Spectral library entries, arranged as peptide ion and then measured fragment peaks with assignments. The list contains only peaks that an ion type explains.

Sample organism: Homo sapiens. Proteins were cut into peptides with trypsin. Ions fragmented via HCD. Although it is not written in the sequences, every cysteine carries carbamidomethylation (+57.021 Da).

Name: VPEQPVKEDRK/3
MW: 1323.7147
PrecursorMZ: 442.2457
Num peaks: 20
101.071 5 imm. Q
129.102 100 y1-H2O
169.133 10 a2
197.128 5 b2
303.213 10 y2
355.161 31 internal PEQ
409.222 69 y10^3
418.241 8 y3
436.253 20 y7^2
491.279 13 y8-H2O^2
491.771 34 y8-NH3^2
500.281 7 y8^2
547.283 23 y4
555.798 13 y9-H2O^2
564.801 17 y9^2
613.330 64 y10^2
675.379 18 y5
774.448 5 y6
871.497 51 y7
999.550 7 y8
Posterior probability: 99%